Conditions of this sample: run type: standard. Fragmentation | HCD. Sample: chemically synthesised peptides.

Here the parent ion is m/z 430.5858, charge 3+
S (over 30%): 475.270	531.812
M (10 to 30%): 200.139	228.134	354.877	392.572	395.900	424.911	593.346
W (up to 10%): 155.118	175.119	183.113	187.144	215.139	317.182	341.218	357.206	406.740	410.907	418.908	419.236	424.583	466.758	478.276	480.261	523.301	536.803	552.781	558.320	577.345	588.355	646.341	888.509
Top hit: NLIHVPRAVDR (near certain, 99%)
Modified residues: none; Monoisotopic mass: 1288.7364 Da; Precursor mass error: -0.6 ppm; Bonds covered: 6 of 10
Fragment annotation: {"175.119": "y1", "357.206": "y6++", "406.740": "y7++", "475.270": "y8++", "317.182": "y8+++", "531.812": "y9++", "354.877": "y9+++", "588.355": "y10++", "392.572": "y10+++", "228.134": "b2", "341.218": "b3", "478.276": "b4", "577.345": "b5", "558.320": "b10++", "466.758": "y8-NH3++", "523.301": "y9-NH3++", "200.139": "a2", "424.583": "prec-H2O+++", "424.911": "prec-NH3+++"}